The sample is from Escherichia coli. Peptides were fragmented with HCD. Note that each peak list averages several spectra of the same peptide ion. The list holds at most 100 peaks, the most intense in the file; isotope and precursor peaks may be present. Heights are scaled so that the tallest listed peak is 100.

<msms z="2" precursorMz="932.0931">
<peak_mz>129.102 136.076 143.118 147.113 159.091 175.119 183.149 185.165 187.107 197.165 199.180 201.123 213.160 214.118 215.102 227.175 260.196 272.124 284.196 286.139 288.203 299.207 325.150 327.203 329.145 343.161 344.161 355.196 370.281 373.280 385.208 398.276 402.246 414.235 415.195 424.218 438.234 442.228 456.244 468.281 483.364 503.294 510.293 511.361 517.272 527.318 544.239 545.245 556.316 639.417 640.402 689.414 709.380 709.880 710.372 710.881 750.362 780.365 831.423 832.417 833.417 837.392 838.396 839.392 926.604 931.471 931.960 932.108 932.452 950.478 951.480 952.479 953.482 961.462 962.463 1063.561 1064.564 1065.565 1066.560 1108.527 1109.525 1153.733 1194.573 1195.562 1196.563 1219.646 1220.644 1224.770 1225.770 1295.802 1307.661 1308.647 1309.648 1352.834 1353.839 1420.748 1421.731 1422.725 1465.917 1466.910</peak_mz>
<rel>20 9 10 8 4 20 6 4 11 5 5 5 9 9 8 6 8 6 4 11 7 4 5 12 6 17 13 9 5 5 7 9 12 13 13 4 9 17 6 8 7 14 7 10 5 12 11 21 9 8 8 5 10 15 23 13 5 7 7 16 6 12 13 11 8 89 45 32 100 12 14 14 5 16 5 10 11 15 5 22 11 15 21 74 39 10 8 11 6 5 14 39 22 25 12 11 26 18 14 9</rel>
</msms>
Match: KVAVLGAAGGIGQALALLLK
Probability correct: 90%
Mods: none
Theoretical neutral mass: 1862.1717 Da
From protein: Malate dehydrogenase (mdh, P61889)
Taxon: Escherichia coli
Residues whose order the peaks leave open: K1-A3, G9-I11, G12-A16
Fragment matches:
m/z 129.102: y_1-H2O
m/z 147.113: y_1
m/z 260.196: y_2
m/z 299.207: b_3
m/z 370.281: a_4
m/z 373.280: y_3
m/z 398.276: b_4
m/z 483.364: a_5
m/z 511.361: b_5
m/z 639.417: b_7
m/z 689.414: b_16++
m/z 926.604: y_9
m/z 1153.733: y_12
m/z 1224.770: y_13
m/z 1225.770: y_13 isotope
m/z 1295.802: y_14
m/z 1352.834: y_15
m/z 1353.839: y_15 isotope
m/z 1465.917: y_16
m/z 1466.910: y_16 isotope